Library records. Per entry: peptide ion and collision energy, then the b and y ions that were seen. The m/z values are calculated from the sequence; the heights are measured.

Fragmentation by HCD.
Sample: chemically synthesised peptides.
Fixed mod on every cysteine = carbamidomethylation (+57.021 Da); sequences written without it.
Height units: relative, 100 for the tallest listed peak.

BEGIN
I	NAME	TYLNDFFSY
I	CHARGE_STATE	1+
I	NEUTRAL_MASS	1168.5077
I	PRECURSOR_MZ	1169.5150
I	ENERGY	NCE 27
182.081,3 "y1"
265.118,100 "b2"
269.113,22 "y2"
378.202,44 "b3"
416.182,20 "y3"
492.245,27 "b4"
563.250,16 "y4"
607.272,100 "b5"
678.277,3 "y5"
754.341,75 "b6"
792.320,14 "y6"
901.409,39 "b7"
905.404,17 "y7"
988.441,16 "b8"
END

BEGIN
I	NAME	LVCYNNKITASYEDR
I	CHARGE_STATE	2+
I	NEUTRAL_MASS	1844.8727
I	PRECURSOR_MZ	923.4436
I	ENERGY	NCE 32
175.119,30 "y1"
213.160,16 "b2"
290.146,19 "y2"
373.190,32 "b3"
419.188,7 "y3"
541.777,2 "y9^2"
582.252,12 "y4"
650.297,6 "b5"
655.820,3 "y11^2"
669.284,25 "y5"
737.352,10 "y12^2"
740.321,25 "y6"
764.340,3 "b6"
817.367,78 "y13^2"
841.369,100 "y7"
866.902,19 "y14^2"
892.435,7 "b7"
954.453,77 "y8"
1005.519,14 "b8"
1082.548,26 "y9"
1106.566,3 "b9"
1177.603,3 "b10"
1196.591,27 "y10"
1310.634,30 "y11"
1473.697,15 "y12"
1633.728,3 "y13"
END

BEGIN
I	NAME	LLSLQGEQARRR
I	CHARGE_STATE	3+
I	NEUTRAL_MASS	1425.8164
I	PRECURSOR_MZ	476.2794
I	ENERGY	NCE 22
227.175,12 "b2"
314.207,3 "b3"
436.744,6 "y7^2"
500.773,10 "y8^2"
557.315,8 "y9^2"
600.831,100 "y10^2"
657.373,11 "y11^2"
END

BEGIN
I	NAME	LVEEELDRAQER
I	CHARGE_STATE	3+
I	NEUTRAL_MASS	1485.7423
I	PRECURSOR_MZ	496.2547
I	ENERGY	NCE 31
175.119,21 "y1"
213.160,12 "b2"
304.162,5 "y2"
330.183,8 "y5^2"
387.696,2 "y6^2"
444.238,3 "y7^2"
508.760,6 "y8^2"
528.272,6 "b9^2"
573.281,17 "y9^2"
637.802,100 "y10^2"
687.336,32 "y11^2"
END

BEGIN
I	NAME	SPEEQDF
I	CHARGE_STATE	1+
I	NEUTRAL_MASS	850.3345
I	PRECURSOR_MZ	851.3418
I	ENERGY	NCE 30
166.086,27 "y1"
185.092,52 "b2"
281.113,30 "y2"
314.135,100 "b3"
443.177,78 "b4"
571.236,32 "b5"
686.263,48 "b6"
764.310,25 "y6"
END

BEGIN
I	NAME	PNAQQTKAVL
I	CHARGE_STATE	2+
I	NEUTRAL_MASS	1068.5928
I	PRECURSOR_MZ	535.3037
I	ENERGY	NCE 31
132.102,14 "y1"
212.103,65 "b2"
231.170,19 "y2"
283.140,38 "b3"
384.704,10 "b7^2"
420.222,100 "b8^2"
430.302,13 "y4"
469.756,34 "b9^2"
531.350,13 "y5"
539.257,19 "b5"
640.305,22 "b6"
659.409,10 "y6"
768.400,19 "b7"
787.467,7 "y7"
839.437,36 "b8"
858.504,25 "y8"
938.505,9 "b9"
972.547,21 "y9"
END

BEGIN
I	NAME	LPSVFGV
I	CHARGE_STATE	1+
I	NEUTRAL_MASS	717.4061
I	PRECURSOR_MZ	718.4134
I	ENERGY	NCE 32
118.086,3 "y1"
175.108,8 "y2"
211.144,49 "b2"
298.176,100 "b3"
322.176,35 "y3"
397.245,91 "b4"
421.245,10 "y4"
544.313,35 "b5"
601.334,13 "b6"
605.329,73 "y6"
END

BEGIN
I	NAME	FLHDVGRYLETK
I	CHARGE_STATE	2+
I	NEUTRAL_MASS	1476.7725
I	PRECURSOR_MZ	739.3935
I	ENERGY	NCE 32
147.113,7 "y1"
248.160,30 "y2"
261.160,5 "b2"
398.219,20 "b3"
513.246,13 "b4"
609.317,100 "y10^2"
612.314,3 "b5"
615.817,15 "b10^2"
665.859,13 "y11^2"
666.341,15 "b11^2"
866.473,18 "y7"
965.541,38 "y8"
1080.568,47 "y9"
1101.584,7 "b9"
1217.627,22 "y10"
1230.627,22 "b10"
END

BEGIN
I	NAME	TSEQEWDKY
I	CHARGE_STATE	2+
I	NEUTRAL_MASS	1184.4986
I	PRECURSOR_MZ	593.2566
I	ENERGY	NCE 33
182.081,42 "y1"
189.087,100 "b2"
310.176,87 "y2"
318.130,16 "b3"
425.203,59 "y3"
446.188,16 "b4"
502.720,4 "b8^2"
575.231,20 "b5"
611.282,77 "y4"
740.325,54 "y5"
761.310,5 "b6"
868.384,44 "y6"
876.337,6 "b7"
997.426,69 "y7"
1084.458,43 "y8"
END